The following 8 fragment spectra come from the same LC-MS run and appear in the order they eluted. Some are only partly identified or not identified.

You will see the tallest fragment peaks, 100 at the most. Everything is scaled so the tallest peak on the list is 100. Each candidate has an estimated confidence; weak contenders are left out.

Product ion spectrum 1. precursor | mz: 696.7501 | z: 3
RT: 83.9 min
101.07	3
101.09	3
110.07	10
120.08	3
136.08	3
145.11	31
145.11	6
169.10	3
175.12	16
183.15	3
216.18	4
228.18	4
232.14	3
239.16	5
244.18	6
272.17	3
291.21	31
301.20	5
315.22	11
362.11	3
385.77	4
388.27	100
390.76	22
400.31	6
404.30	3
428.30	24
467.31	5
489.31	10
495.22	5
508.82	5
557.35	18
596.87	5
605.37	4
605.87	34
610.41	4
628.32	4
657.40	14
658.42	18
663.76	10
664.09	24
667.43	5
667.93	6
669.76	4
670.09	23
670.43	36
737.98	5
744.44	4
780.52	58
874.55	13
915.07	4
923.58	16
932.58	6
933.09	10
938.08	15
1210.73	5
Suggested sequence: (itraq4)-VAIIRT(ph)PPK(itraq4)SPATPK(itraq4)
Assignment confidence: firm
Alternative assignments: nothing close
Error: +2.5 ppm; Protein match: Microtubule-associated protein 2 (Map2, P20357); Residues: 1645-1659; Taxon: Mus musculus; Order not fixed by the main ion series: I4-T6, P11-A12
Fragment assignments: 388.27 -> y2 | 780.52 -> b6-H3PO4 | 605.87 -> y9 2+ | 291.21 -> y1 | 145.11 -> tag ion | 428.30 -> b3 | 664.09 -> parent-H3PO4 3+ | 390.76 -> b6-H3PO4 2+ | 557.35 -> y8 2+ | 657.40 -> y5 | 315.22 -> b2 | 489.31 -> y3 | 244.18 -> b1 | 400.31 -> a3 | 667.93 -> b10-H3PO4 2+ 13C | 1210.73 -> y9 | 596.87 -> y9-H2O 2+ | 508.82 -> y7 2+ | 667.43 -> b10-H3PO4 2+ | 467.31 -> int. PPK(itraq4) | 744.44 -> y6 | 216.18 -> a1 | 169.10 -> int. PA

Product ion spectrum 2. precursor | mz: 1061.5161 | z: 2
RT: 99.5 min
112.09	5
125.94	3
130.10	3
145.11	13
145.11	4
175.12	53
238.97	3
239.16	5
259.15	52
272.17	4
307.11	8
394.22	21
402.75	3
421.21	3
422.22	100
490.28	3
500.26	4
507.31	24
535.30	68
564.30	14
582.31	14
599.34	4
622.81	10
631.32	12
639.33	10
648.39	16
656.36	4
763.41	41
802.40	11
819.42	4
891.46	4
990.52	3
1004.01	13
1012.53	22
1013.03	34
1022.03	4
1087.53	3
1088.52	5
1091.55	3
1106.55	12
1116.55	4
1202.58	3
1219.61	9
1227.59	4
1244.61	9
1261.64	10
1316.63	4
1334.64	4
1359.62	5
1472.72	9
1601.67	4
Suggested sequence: (itraq4)-NYILDQTNVYGS(ph)AQRR
Assignment confidence: firm
Alternative assignments: nothing close
Error: +2.4 ppm; Protein match: Heterogeneous nuclear ribonucleoprotein U-like protein 1 (Hnrnpul1, Q8VDM6); Residues: 502-517; Taxon: Mus musculus; Order not fixed by the main ion series: T7-R15
Fragment assignments: 422.22 -> b2 | 535.30 -> b3 | 175.12 -> y1 | 259.15 -> b1 | 763.41 -> b5 | 1013.03 -> parent-H3PO4 2+ 13C | 507.31 -> a3 | 1012.53 -> parent-H3PO4 2+ | 394.22 -> a2 | 648.39 -> b4 | 145.11 -> tag ion | 631.32 -> y11-H3PO4 2+ | 1261.64 -> y11-H3PO4 | 112.09 -> imm. R-NH3 | 1359.62 -> y11 | 819.42 -> y7-H3PO4 | 599.34 -> y5-H3PO4 | 891.46 -> b6 | 656.36 -> y6-H3PO4

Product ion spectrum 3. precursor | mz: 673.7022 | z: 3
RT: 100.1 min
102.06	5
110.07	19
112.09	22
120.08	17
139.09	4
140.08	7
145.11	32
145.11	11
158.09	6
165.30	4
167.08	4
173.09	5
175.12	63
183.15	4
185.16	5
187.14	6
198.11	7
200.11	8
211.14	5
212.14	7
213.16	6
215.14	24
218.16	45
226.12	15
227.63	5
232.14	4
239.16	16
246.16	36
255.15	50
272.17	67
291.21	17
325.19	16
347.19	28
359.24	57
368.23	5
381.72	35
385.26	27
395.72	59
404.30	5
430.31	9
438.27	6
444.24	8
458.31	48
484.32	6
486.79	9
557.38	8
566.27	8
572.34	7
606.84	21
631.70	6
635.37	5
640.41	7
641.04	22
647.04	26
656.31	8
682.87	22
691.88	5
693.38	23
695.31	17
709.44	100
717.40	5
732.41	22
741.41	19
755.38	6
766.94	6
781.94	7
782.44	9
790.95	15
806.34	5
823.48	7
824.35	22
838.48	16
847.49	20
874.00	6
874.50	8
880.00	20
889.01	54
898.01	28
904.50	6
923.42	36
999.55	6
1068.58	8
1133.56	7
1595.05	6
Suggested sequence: (itraq4)-TLVVTANRGSS(ph)PQVLPR
Assignment confidence: good
Alternative assignments: (itraq4)-TLVVT(ph)ANRGSSPQVLPR (speculative); (itraq4)-TLVVTANRGS(ph)SPQVLPR (speculative)
The doubt is over which residue is modified.
Error: +2.6 ppm; Protein match: Immunoglobulin superfamily member 11 (Igsf11, P0C673); Residues: 368-384; Taxon: Mus musculus; Order not fixed by the main ion series: T5-S10, P12-Q13
Fragment assignments for the first candidate: 709.44 -> y6 | 272.17 -> y2 | 175.12 -> y1 | 359.24 -> b2 | 255.15 -> y2-NH3 | 458.31 -> b3 | 218.16 -> a1 | 246.16 -> b1 | 145.11 -> tag ion | 385.26 -> y3 | 641.04 -> parent-H3PO4 3+ | 732.41 -> y14-H3PO4 2+ | 112.09 -> imm. R-NH3 | 682.87 -> y13-H3PO4 2+ | 606.84 -> b11-H3PO4 2+ | 838.48 -> y16-H3PO4 2+ | 325.19 -> int. PQV | 226.12 -> int. PQ | 782.44 -> y15-H3PO4 2+ 13C | 430.31 -> a3 | 874.50 -> b16-H3PO4 2+ 13C | 557.38 -> b4 | 640.41 -> b5-H2O | 781.94 -> y15-H3PO4 2+ | 572.34 -> b10 2+ | 484.32 -> y4 | 874.00 -> b16-H3PO4 2+ | 158.09 -> y1-NH3 | 438.27 -> int. PQVL | 213.16 -> int. LV | 211.14 -> int. LP | 185.16 -> int. LV-CO | 368.23 -> y3-NH3 | 173.09 -> int. TA | 183.15 -> int. LP-CO

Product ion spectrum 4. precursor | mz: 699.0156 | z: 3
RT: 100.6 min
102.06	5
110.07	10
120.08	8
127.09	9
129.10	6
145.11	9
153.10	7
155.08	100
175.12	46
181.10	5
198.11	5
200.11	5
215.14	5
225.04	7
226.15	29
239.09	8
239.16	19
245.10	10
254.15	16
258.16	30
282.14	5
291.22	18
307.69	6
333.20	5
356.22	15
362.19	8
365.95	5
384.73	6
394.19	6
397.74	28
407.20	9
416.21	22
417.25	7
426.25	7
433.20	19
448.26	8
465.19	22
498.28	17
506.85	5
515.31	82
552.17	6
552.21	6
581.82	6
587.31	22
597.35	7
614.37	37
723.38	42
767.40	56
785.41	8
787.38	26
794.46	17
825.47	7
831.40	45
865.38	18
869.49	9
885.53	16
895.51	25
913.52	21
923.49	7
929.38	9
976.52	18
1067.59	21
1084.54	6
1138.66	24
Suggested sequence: (itraq4)-RVDVPTTPGVPM(ox)TS(ph)LER
Assignment confidence: fair
Alternative assignments: (itraq4)-RVDVPTTPGVPM(ox)T(ph)SLER (speculative)
The doubt is over which residue is modified.
Protein match: Semaphorin-6D (Sema6d, Q76KF0); Residues: 944-960; Taxon: Mus musculus
Fragment assignments for the first candidate: 155.08 -> int. PG | 515.31 -> b3 | 175.12 -> y1 | 831.40 -> y7-H3PO4 | 614.37 -> b4 | 258.16 -> b3 2+ | 397.74 -> b6-H2O 2+ | 895.51 -> b7-H2O | 587.31 -> y5-H3PO4 | 416.21 -> y7-H3PO4 2+ | 465.19 -> y7 2+ | 913.52 -> b7 | 1067.59 -> b9 | 433.20 -> y7-CH4SO 2+ | 865.38 -> y7-CH4SO | 794.46 -> b6-H2O | 498.28 -> b3-NH3 | 254.15 -> int. PGV | 885.53 -> a7 | 356.22 -> b5 2+ | 245.10 -> int. PM(ox) | 145.11 -> tag ion | 929.38 -> y7 | 127.09 -> int. PG-CO | 448.26 -> b7-H2O 2+ | 597.35 -> b4-NH3 | 417.25 -> y3 | 1084.54 -> y10-H3PO4 | 307.69 -> b4 2+ | 102.06 -> imm. E

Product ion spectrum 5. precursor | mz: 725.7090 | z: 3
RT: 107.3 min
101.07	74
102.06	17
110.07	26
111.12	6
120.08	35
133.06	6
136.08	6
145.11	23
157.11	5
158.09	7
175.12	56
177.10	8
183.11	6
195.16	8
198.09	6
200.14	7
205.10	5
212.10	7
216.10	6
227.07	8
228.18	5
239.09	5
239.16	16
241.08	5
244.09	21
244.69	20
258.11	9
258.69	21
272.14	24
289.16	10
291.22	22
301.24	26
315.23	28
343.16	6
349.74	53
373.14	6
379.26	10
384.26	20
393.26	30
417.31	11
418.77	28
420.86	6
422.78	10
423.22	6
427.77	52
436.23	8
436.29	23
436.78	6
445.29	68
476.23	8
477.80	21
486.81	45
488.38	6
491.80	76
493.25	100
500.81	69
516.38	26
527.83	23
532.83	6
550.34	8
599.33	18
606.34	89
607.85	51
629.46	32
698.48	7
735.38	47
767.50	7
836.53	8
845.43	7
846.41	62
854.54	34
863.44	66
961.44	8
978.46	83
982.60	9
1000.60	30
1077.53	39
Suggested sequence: (itraq4)-K(itraq4)VIS(ph)SSQVDQEIGFNR
Assignment confidence: good
Alternative assignments: (itraq4)-K(itraq4)VISS(ph)SQVDQEIGFNR (speculative)
The doubt is over which residue is modified.
Error: +3.5 ppm; Protein match: E3 ubiquitin-protein ligase Praja-2 (Pja2, Q80U04); Residues: 317-332; Taxon: Mus musculus; Order not fixed by the main ion series: S4-Q7
Fragment assignments for the first candidate: 493.25 -> y4 | 606.34 -> y5 | 978.46 -> y8 | 101.07 -> imm. Q | 500.81 -> b7-H3PO4 2+ | 863.44 -> y7 | 846.41 -> y7-NH3 | 175.12 -> y1 | 349.74 -> b4-H3PO4 2+ | 607.85 -> b9-H3PO4 2+ | 735.38 -> y6 | 1077.53 -> y9 | 120.08 -> imm. F | 629.46 -> b3 | 393.26 -> b5-H3PO4 2+ | 1000.60 -> b7-H3PO4 | 315.23 -> b3 2+ | 516.38 -> b2 | 272.14 -> y2-NH3 | 145.11 -> tag ion | 258.69 -> b2 2+ | 244.09 -> int. DQ | 599.33 -> b8 2+ | 102.06 -> imm. E | 417.31 -> b1 | 289.16 -> y2 | 258.11 -> int. QE | 550.34 -> b8-H3PO4 2+ | 961.44 -> y8-NH3 | 177.10 -> int. GF-CO | 476.23 -> y4-NH3 | 436.23 -> y3 | 845.43 -> y7-H2O | 158.09 -> y1-NH3 | 698.48 -> b4-H3PO4 | 436.78 -> b6-H3PO4 2+ | 373.14 -> int. DQE | 343.16 -> int. QVD | 423.22 -> y7-H2O 2+ | 216.10 -> int. SQ | 488.38 -> a2 | 198.09 -> int. SQ-H2O | 205.10 -> int. GF | 157.11 -> y1-H2O

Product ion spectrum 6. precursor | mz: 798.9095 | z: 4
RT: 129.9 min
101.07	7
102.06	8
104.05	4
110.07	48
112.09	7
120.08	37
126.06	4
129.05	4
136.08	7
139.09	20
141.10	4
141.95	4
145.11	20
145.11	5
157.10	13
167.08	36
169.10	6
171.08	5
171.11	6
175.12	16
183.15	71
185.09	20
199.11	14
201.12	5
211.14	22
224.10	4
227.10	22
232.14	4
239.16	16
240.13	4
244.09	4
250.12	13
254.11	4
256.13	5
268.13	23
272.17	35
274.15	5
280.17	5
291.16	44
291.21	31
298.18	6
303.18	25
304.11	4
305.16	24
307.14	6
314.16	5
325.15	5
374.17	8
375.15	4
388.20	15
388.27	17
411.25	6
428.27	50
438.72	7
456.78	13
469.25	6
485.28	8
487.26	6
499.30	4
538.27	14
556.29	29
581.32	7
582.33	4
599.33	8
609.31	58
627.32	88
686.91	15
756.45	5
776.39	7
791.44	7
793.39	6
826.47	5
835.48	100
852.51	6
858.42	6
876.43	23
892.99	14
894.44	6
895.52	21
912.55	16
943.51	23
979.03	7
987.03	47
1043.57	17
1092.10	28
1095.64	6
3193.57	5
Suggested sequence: (itraq4)-SAPSS(ph)APSTPLSTDAPEFLSIPK(itraq4)DRPR
Assignment confidence: good
Alternative assignments: nothing close
Error: -0.6 ppm; Protein match: Cytoplasmic phosphatidylinositol transfer protein 1 (Pitpnc1, Q8K4R4); Residues: 270-296; Taxon: Mus musculus; Order not fixed by the main ion series: P3-S4, S5-T9, A15-E17, F18-I21, P22-D24
Fragment assignments: 835.48 -> y13 2+ | 627.32 -> b6-H3PO4 | 183.15 -> int. PL-CO | 428.27 -> y3 | 987.03 -> y16 2+ | 120.08 -> imm. F | 167.08 -> int. PS-H2O | 272.17 -> y2 | 556.29 -> b5-H3PO4 | 1092.10 -> y18 2+ | 303.18 -> b2 | 943.51 -> y15 2+ | 227.10 -> int. PE | 211.14 -> int. PL | 895.52 -> y6-NH3 | 185.09 -> int. PS | 145.11 -> tag ion | 1043.57 -> y17 2+ | 175.12 -> y1 | 912.55 -> y6 | 686.91 -> y10 2+ | 892.99 -> y14 2+ | 199.11 -> int. TP | 157.10 -> int. PS-CO | 456.78 -> y6 2+ | 485.28 -> int. PK(itraq4)D | 374.17 -> int. PEF | 102.06 -> imm. E | 791.44 -> y12-NH3 2+ | 112.09 -> imm. R-NH3 | 171.11 -> int. TP-CO | 298.18 -> int. PLS | 469.25 -> b4-H2O | 1095.64 -> y8-NH3 | 487.26 -> b4 | 411.25 -> y3-NH3 | 169.10 -> int. AP | 280.17 -> int. PLS-H2O | 201.12 -> int. LS | 826.47 -> y13-H2O 2+ | 256.13 -> int. APS | 304.11 -> int. STD | 141.10 -> int. AP-CO | 232.14 -> b1 | 375.15 -> int. STDA

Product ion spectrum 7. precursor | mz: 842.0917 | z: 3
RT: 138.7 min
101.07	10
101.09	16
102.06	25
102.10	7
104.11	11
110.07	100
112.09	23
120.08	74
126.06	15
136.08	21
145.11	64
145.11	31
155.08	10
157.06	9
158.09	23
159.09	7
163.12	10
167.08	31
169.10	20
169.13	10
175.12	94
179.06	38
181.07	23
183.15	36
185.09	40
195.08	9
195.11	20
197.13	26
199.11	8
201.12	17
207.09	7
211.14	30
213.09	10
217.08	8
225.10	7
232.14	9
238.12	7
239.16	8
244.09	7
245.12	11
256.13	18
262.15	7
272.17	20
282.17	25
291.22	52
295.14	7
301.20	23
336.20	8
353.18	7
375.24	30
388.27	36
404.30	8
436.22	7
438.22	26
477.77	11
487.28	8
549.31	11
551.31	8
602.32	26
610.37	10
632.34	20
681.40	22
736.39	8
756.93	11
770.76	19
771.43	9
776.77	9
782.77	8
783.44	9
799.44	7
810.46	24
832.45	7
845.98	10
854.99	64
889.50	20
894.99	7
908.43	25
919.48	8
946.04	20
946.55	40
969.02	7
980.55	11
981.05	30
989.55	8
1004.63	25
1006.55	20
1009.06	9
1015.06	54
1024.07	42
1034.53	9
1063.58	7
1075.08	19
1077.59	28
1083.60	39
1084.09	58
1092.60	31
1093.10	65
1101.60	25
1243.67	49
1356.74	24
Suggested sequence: (itraq4)-HSS(ph)IS(ph)PVRLPLNSSLGAELSR
Assignment confidence: tentative
Alternative assignments: (itraq4)-HS(ph)SIS(ph)PVRLPLNSSLGAELSR (tentative)
The doubt is over which residue is modified.
Protein match: Cyclin-dependent kinase 12 (Cdk12, Q14AX6); Residues: 380-400; Taxon: Mus musculus
Fragment assignments for the first candidate: 110.07 -> imm. H | 175.12 -> y1 | 854.99 -> y16 2+ | 145.11 -> tag ion | 1243.67 -> y12 | 946.55 -> y18-H3PO4 2+ 13C | 375.24 -> y3 | 438.22 -> b3-H3PO4 | 282.17 -> b1 | 102.06 -> imm. E | 1356.74 -> y13 | 158.09 -> y1-NH3 | 112.09 -> imm. R-NH3 | 889.50 -> y17-H3PO4 2+ | 632.34 -> y6 | 946.04 -> y18-H3PO4 2+ | 245.12 -> y2-NH3 | 756.93 -> y14 2+ | 845.98 -> y16-H2O 2+ | 551.31 -> b4-H3PO4 | 919.48 -> y9 | 832.45 -> y8 | 262.15 -> y2

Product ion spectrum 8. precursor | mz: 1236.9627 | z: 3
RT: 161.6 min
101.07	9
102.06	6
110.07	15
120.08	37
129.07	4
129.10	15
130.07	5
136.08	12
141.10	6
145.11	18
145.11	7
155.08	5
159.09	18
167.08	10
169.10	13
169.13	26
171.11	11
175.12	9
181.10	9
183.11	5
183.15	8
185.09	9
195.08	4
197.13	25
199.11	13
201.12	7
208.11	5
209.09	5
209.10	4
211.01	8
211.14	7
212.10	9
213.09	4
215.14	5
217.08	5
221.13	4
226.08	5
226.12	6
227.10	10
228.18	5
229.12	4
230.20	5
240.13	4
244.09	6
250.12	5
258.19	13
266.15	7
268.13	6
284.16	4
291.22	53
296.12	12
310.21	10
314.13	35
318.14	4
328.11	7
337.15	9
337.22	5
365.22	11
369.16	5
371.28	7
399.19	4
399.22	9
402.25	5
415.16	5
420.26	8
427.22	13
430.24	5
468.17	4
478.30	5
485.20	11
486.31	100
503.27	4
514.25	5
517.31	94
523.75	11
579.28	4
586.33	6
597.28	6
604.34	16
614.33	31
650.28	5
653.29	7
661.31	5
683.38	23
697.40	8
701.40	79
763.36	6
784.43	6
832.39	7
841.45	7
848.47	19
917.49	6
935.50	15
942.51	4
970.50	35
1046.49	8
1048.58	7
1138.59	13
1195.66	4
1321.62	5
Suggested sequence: (itraq4)-ILDPNSGEPAPVLSS(ph)PTPTDLSTFLSFPSPEK(itraq4)
Assignment confidence: speculative
Alternative assignments: (itraq4)-ILDPNSGEPAPVLSSPT(ph)PTDLSTFLSFPSPEK(itraq4) (speculative); (itraq4)-ILDPNSGEPAPVLSSPTPTDLS(ph)TFLSFPSPEK(itraq4) (speculative); (itraq4)-ILDPNSGEPAPVLS(ph)SPTPTDLSTFLSFPSPEK(itraq4) (speculative)
The doubt is over which residue is modified.
Protein match: Ran GTPase-activating protein 1 (Rangap1, P46061); Residues: 416-447; Taxon: Mus musculus
Fragment assignments for the first candidate: 486.31 -> b3 | 517.31 -> y3 | 701.40 -> y5 | 291.22 -> y1 | 120.08 -> imm. F | 314.13 -> int. PTD | 970.50 -> b8 | 169.13 -> int. PV-CO | 197.13 -> int. PV | 683.38 -> y5-H2O | 848.47 -> y6 | 145.11 -> tag ion | 604.34 -> y4 | 935.50 -> y7 | 199.11 -> int. PT | 1138.59 -> b10 | 427.22 -> int. PTDL | 169.10 -> int. PA | 258.19 -> b1 | 296.12 -> int. PTD-H2O | 485.20 -> int. PNSGE | 171.11 -> int. PT-CO | 365.22 -> int. PAPV | 227.10 -> int. EP | 167.08 -> int. PS-H2O | 310.21 -> int. PVL | 181.10 -> int. PT-H2O | 212.10 -> int. PN | 185.09 -> int. PS | 420.26 -> y2 | 697.40 -> b5 | 201.12 -> int. LS | 266.15 -> int. PAP | 1048.58 -> y8 | 371.28 -> b2 | 841.45 -> b7 | 102.06 -> imm. E | 917.49 -> y7-H2O | 141.10 -> int. PA-CO | 586.33 -> y4-H2O | 784.43 -> b6 | 230.20 -> a1 | 478.30 -> int. PAPVL | 402.25 -> y2-H2O | 209.09 -> int. EP-H2O | 514.25 -> int. PTDLS | 217.08 -> int. TD | 183.11 -> int. LS-H2O | 213.09 -> int. DP | 229.12 -> int. LD | 942.51 -> a8 | 1195.66 -> y9

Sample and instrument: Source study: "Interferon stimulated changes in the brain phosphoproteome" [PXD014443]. Species sampled: Mus musculus. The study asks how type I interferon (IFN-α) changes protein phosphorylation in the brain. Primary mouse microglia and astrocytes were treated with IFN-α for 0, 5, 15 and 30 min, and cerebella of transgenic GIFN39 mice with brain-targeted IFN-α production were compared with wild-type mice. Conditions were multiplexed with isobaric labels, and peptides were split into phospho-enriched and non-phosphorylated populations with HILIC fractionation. Conditions of this sample: material: primary astrocytes; extract: singly phosphorylated peptides; fraction: 2. Cleavage enzyme: trypsin. Measured on Q Exactive.